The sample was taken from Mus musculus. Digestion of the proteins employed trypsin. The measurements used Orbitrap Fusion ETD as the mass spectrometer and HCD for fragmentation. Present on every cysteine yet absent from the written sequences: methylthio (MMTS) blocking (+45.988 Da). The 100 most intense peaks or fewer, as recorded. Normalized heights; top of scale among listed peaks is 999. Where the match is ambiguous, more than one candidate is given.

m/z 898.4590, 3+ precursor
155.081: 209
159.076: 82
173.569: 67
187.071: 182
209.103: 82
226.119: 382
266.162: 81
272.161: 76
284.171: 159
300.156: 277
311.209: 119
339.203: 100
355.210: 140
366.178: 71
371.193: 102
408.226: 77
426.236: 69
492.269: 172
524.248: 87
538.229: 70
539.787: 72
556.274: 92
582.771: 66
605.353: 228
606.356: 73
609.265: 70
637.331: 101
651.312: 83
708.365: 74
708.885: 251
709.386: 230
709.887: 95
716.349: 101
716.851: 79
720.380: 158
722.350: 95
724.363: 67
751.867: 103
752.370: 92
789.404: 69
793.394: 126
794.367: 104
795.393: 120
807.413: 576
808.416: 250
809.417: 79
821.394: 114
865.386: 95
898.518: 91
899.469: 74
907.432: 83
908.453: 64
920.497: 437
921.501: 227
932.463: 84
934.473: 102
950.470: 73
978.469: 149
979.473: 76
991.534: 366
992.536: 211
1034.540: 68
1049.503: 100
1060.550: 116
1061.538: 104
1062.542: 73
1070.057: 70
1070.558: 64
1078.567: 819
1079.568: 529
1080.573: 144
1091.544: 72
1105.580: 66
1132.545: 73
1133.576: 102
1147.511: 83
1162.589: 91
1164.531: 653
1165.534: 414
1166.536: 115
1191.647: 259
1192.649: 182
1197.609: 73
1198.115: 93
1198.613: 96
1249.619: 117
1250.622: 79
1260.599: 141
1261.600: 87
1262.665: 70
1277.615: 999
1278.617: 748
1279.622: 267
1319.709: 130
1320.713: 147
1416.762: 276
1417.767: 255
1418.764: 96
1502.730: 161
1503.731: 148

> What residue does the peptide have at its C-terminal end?
Lysine [K].

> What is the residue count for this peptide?
It has 27 residues.

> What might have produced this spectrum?
  DALANAAGHLDDLPGALSALSDLHAHK | 0.99

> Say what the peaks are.
| m/z | ion |
|---|---|
| 155.081 | int. PG |
| 159.076 | a2 |
| 187.071 | b2 |
| 209.103 | int. HA |
| 226.119 | int. PGA |
| 266.162 | y2-H2O |
| 272.161 | a3 |
| 284.171 | y2 |
| 300.156 | b3 |
| 339.203 | int. LPGA |
| 355.210 | y3 |
| 366.178 | int. HLD |
| 371.193 | b4 |
| 426.236 | int. PGALS |
| 492.269 | y4 |
| 539.787 | y10++ |
| 556.274 | b6 |
| 582.771 | b12++ |
| 605.353 | y5 |
| 606.356 | y5 13C |
| 708.885 | y14++ |
| 709.386 | y14++ 13C |
| 709.887 | y14++ 13C2 |
| 716.349 | b15++ |
| 716.851 | b15++ 13C |
| 720.380 | y6 |
| 751.867 | b16++ |
| 752.370 | b16++ 13C |
| 789.404 | y7-H2O |
| 793.394 | a9 |
| 807.413 | y7 |
| 808.416 | y7 13C |
| 809.417 | y7 13C2 |
| 821.394 | b9 |
| 920.497 | y8 |
| 921.501 | y8 13C |
| 934.473 | b10 |
| 991.534 | y9 |
| 992.536 | y9 13C |
| 1049.503 | b11 |
| 1060.550 | y10-H2O |
| 1061.538 | y10-NH3 |
| 1062.542 | y10-NH3 13C |
| 1078.567 | y10 |
| 1079.568 | y10 13C |
| 1080.573 | y10 13C2 |
| 1147.511 | b12-NH3 |
| 1164.531 | b12 |
| 1165.534 | b12 13C |
| 1166.536 | b12 13C2 |
| 1191.647 | y11 |
| 1192.649 | y11 13C |
| 1197.609 | y24++ |
| 1198.115 | y24++ 13C |
| 1198.613 | y24++ 13C2 |
| 1249.619 | a13 |
| 1250.622 | a13 13C |
| 1260.599 | b13-NH3 |
| 1261.600 | b13-NH3 13C |
| 1277.615 | b13 |
| 1278.617 | b13 13C |
| 1279.622 | b13 13C2 |
| 1319.709 | y13 |
| 1320.713 | y13 13C |
| 1416.762 | y14 |
| 1417.767 | y14 13C |
| 1418.764 | y14 13C2 |
| 1502.730 | b16 |
| 1503.731 | b16 13C |

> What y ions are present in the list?
y2, y3, y4, y5, y6, y7, y8, y9, y10, y11, y13, y14 and y24.

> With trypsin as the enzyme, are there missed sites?
No missed sites.